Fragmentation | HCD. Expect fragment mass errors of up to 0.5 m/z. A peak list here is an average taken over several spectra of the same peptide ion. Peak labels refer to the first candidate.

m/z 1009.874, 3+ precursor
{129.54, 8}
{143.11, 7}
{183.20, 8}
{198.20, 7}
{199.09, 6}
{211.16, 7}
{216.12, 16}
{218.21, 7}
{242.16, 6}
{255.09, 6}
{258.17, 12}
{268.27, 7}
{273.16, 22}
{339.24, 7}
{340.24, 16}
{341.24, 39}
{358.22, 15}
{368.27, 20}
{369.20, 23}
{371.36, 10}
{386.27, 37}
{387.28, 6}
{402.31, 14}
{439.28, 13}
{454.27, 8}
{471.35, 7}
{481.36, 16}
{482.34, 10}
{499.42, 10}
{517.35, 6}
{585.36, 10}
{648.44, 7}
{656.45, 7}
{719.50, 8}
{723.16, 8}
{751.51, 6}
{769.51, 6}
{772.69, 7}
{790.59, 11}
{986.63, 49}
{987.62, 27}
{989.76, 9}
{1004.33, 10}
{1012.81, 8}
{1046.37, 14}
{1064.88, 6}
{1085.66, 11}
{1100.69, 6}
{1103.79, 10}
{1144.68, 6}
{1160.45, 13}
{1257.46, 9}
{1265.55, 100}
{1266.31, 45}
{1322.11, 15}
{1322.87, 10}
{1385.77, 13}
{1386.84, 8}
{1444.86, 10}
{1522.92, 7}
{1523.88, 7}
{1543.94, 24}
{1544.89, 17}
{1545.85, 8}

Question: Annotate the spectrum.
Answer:
| m/z | ion |
|---|---|
| 198.20 | b2-H2O+ |
| 216.12 | b2+ |
| 218.21 | y2+ |
| 255.09 | b3-H2O+ |
| 273.16 | b3+ |
| 358.22 | a4+ |
| 368.27 | b4-H2O+ |
| 369.20 | b4-NH3+ |
| 386.27 | b4+ |
| 387.28 | b4+ M+1 |
| 402.31 | y4+ |
| 471.35 | a5+ |
| 481.36 | b5-H2O+ |
| 499.42 | b5+ |
| 517.35 | y5+ |
| 648.44 | y6+ |
| 719.50 | y7+ |
| 790.59 | y8+ |
| 986.63 | y10+ |
| 987.62 | y10+ M+1 |
| 989.76 | y19++ |
| 1012.81 | b19-H2O++ |
| 1046.37 | y20++ |
| 1085.66 | y11+ |
| 1103.79 | y21++ or b11-H2O+ |
| 1160.45 | y22++ |
| 1265.55 | y24++ |
| 1322.11 | y25++ |
| 1385.77 | y14+ |
| 1386.84 | y14+ M+1 |
| 1522.92 | y15+ |
| 1523.88 | y15+ M+1 |

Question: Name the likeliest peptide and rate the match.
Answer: QSGIIPLLDLAQQQHGGWVPVAAMDAIAK, probability 0.99